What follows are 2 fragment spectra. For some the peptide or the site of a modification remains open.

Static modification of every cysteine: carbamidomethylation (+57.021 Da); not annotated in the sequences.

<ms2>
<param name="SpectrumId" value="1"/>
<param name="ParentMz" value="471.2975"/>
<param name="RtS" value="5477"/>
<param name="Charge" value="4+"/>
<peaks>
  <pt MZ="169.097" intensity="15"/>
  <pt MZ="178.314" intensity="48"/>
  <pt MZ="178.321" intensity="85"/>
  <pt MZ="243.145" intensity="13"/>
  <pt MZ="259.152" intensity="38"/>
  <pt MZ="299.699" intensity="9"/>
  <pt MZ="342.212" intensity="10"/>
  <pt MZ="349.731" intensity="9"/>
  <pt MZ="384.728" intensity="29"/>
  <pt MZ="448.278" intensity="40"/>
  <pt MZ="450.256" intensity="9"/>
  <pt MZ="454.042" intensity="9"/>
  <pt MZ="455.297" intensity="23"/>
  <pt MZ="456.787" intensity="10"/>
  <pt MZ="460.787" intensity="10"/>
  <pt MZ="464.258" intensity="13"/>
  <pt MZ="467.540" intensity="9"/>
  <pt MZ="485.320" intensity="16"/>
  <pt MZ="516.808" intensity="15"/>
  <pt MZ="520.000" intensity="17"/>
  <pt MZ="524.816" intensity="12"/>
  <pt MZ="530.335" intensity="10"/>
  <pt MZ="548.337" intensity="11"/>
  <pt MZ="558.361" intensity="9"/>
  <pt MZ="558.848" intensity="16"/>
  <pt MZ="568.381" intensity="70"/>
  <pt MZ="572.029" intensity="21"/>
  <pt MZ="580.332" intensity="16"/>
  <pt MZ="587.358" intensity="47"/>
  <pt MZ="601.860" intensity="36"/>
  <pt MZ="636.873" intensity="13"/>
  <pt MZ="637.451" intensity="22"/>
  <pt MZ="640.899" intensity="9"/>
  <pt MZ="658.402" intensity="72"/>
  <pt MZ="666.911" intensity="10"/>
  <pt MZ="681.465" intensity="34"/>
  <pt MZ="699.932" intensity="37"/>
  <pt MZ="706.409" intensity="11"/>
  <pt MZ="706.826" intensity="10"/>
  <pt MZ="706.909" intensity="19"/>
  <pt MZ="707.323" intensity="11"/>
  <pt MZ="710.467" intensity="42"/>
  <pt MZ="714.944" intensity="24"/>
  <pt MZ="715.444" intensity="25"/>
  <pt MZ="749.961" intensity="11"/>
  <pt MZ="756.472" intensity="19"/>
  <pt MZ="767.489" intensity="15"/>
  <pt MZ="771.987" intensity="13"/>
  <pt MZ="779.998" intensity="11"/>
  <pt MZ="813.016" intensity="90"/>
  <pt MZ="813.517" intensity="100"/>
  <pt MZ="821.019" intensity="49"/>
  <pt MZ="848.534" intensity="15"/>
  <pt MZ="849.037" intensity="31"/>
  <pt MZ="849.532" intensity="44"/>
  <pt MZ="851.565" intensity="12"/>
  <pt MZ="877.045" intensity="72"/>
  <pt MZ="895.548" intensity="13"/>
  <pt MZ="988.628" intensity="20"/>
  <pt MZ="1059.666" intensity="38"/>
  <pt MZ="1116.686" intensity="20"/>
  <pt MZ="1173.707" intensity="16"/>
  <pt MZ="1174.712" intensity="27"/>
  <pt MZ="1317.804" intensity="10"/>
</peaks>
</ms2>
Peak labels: 299.699 [y6^2], 524.816 [y11^2], 520.000 [y16^3], 572.029 [y18^3], 259.152 [z3], 485.320 [z5], 710.467 [z7], 767.489 [z8], 895.548 [z10], 448.278 [z10^2], 516.808 [z11^2], 601.860 [z13^2], 658.402 [z14^2], 714.944 [z15^2], 821.019 [z17^2], 849.532 [z18^2], 169.097 [b2], 243.145 [c3], 342.212 [c4], 455.297 [c5], 568.381 [c6], 681.465 [c7], 851.565 [c9], 988.628 [c10], 1059.666 [c11], 530.335 [c11^2], 1116.686 [c12], 558.848 [c12^2], 1173.707 [c13], 587.358 [c13^2], 699.932 [c15^2], 756.472 [c16^2], 813.016 [c17^2], 848.534 [c18^2], 877.045 [c19^2], 715.444 [z15^2 13C], 813.517 [c17^2 13C]
Peptide candidates:
1. APGVLLLLGHAGGKPLIAGK, probability 75%
2. APGVLLLIGHAGGKPLIAGK, probability 25%
These differ only by I and L, which have the same mass.

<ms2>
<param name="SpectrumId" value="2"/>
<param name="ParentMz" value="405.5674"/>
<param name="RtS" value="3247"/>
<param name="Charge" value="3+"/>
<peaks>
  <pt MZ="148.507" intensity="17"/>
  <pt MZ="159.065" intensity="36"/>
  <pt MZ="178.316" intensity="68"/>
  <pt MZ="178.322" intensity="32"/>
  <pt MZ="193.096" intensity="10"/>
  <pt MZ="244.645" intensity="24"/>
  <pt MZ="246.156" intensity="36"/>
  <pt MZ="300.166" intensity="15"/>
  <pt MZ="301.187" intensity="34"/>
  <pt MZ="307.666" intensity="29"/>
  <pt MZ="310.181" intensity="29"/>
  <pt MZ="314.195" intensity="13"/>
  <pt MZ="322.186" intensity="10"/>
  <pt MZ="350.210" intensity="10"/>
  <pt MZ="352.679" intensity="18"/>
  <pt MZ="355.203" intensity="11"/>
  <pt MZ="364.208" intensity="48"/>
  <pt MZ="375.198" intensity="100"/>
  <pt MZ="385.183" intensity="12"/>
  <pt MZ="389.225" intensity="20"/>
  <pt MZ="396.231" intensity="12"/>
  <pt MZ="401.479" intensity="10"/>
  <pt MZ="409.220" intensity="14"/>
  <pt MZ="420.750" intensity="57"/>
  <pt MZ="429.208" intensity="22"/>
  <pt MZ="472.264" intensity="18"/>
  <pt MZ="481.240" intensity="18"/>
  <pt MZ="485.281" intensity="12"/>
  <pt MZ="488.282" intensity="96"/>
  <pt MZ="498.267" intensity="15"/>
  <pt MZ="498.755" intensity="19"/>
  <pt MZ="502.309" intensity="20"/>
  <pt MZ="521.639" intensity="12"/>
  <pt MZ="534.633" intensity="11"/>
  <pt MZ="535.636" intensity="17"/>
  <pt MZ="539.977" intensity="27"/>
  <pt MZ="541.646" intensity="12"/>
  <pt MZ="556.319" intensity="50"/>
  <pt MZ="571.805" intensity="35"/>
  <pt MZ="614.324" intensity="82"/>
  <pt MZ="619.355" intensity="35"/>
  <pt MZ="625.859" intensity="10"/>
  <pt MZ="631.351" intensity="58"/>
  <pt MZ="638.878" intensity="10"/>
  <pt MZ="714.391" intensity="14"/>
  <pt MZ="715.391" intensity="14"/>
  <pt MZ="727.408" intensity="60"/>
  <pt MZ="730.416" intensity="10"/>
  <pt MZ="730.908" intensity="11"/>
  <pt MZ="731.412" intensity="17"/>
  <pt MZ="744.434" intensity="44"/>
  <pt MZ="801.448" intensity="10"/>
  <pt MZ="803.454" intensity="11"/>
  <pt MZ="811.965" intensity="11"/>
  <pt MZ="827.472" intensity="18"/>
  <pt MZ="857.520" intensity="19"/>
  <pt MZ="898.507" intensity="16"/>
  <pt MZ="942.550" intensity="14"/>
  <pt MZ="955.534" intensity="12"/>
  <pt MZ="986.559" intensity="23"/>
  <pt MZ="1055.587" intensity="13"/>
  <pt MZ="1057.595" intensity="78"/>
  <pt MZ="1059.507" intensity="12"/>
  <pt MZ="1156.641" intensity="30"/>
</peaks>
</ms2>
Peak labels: 246.156 [y2], 375.198 [y3], 488.282 [y4], 244.645 [y4^2], 301.187 [y5^2], 472.264 [z4], 714.391 [z6], 827.472 [z7], 898.507 [z8], 955.534 [z9], 556.319 [z10^2], 485.281 [b5], 614.324 [b6], 307.666 [b6^2], 727.408 [b7], 364.208 [b7^2], 420.750 [b8^2], 389.225 [c4], 502.309 [c5], 631.351 [c6], 744.434 [c7], 857.520 [c8], 986.559 [c9], 1057.595 [c10], 355.203 [b7-H2O^2]
Peptide candidates:
1. SRGALELLEAR, probability 75%
2. SRGALELIEAR, probability 25%
These differ only by I and L, which have the same mass.

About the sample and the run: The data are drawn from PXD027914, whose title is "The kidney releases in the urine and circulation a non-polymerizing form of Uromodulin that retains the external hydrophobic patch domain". The study asks whether a non-polymerizing form of uromodulin that keeps the external hydrophobic patch (THP+EHP) exists in urine and serum. Uromodulin was immunoprecipitated from human urine (after removing polymerizing THP) or from serum and digested with trypsin or chymotrypsin to map its C terminus by LC-MS/MS with different fragmentation modes. Digestion protease: trypsin. Note that fragmentation was by EThcD.